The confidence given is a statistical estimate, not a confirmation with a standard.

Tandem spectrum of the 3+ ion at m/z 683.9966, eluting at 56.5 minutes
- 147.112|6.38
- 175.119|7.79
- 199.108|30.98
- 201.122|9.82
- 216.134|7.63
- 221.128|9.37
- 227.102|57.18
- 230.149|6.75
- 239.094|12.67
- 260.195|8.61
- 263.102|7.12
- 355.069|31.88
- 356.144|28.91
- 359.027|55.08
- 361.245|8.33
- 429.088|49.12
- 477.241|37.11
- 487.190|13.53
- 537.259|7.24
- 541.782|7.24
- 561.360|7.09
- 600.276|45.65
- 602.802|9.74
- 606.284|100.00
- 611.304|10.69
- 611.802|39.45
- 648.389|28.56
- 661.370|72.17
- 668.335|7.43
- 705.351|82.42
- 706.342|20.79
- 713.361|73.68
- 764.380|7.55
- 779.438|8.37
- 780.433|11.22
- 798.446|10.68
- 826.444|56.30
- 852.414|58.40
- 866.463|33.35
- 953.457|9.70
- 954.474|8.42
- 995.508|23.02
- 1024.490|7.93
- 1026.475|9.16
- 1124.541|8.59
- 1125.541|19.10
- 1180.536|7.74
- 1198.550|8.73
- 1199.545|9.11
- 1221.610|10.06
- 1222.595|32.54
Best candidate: TKEYLEFDATFVESNTR [confident]
Modifications: none | Chemical formula: C91H136N22O32 | Precursor mass error: -0.6 ppm | Explained intensity: 28% | Cleavages seen: 9 of 16 | Protein: Suppressor protein STM1 (STM1, P39015) | Position in protein: 203-219 | Taxon: Saccharomyces cerevisiae | Neutral mass: 2048.968 Da | Order not fixed by the main ion series: T1-K2, E3-E6, F7-D8, S14-T16
Ion assignments: y_1 (175.119), b_2 (230.149), y_4 (477.241), y_5 (606.284), y_6 (705.351), b_6 (764.380), y_7 (852.414), y_8 (953.457), y_9 (1024.490), b_8 (1026.475), b_10-H2O (1180.536), b_10 (1198.550), b_10 isotope (1199.545)
Probably co-isolated: YGHELIIPEESMSSITLK [z=3] - y_1 (147.112), y_2 (260.195), y_3 (361.245), b_4 (487.190), y_5 (561.360), b_5 (600.276), y_6 (648.389), b_6 (713.361), b_7 (826.444), y_8 (866.463), y_9 (995.508), y_10 (1124.541)

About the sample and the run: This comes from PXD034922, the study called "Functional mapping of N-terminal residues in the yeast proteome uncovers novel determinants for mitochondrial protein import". Source species: Saccharomyces cerevisiae. Sample conditions: strain: BY4741; material: cells; genotype: NAT3-protein A tagged; treatment: bait Nat3p (NatB); extract: IgG affinity purification of translating ribosomes (sel-TRAP). Protein cleavage by trypsin. The instrument was Q Exactive, and the fragmentation method was HCD.